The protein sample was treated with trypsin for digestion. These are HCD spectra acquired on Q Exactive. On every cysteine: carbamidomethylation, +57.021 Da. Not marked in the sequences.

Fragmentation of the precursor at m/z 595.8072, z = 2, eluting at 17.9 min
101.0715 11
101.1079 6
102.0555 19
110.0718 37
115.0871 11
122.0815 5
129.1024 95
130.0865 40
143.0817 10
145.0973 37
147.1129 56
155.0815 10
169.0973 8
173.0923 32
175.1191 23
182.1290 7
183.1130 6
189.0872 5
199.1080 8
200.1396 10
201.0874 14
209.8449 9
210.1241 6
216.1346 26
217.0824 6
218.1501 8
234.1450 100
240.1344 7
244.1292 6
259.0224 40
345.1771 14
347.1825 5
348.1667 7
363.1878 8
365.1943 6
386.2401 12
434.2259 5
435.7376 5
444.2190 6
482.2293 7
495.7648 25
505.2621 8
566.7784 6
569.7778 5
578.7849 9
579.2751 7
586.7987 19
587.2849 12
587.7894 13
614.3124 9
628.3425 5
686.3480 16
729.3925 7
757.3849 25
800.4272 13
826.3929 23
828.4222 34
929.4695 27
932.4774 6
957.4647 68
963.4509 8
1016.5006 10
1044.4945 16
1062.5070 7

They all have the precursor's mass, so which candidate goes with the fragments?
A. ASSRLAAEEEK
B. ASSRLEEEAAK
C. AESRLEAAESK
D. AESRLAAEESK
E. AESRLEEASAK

Final answer: C, AESRLEAAESK. The b and y ions that match come to 2 for A, 3 for B, 13 for C, 10 for D and 8 for E.

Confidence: firm
Labelled peaks:
* 234.1450 = y2
* 129.1024 = y1-H2O
* 957.4647 = b9
* 147.1129 = y1
* 130.0865 = y1-NH3
* 828.4222 = b8
* 173.0923 = a2
* 929.4695 = a9
* 216.1346 = y2-H2O
* 495.7648 = y9++
* 757.3849 = b7
* 102.0555 = imm E
* 586.7987 = p-H2O++
* 686.3480 = b6
* 1044.4945 = b10
* 201.0874 = b2
* 345.1771 = y3-H2O
* 800.4272 = a8
* 115.0871 = internal-AA-CO
* 143.0817 = internal-AA
* 1016.5006 = a10
* 363.1878 = y3
* 505.2621 = y5
* 729.3925 = a7
* 444.2190 = b4
* 365.1943 = y7-H2O++
* 217.0824 = internal-ES
* 101.1079 = imm K
* 244.1292 = y5-H2O++
* 434.2259 = y4
* 189.0872 = internal-ES-CO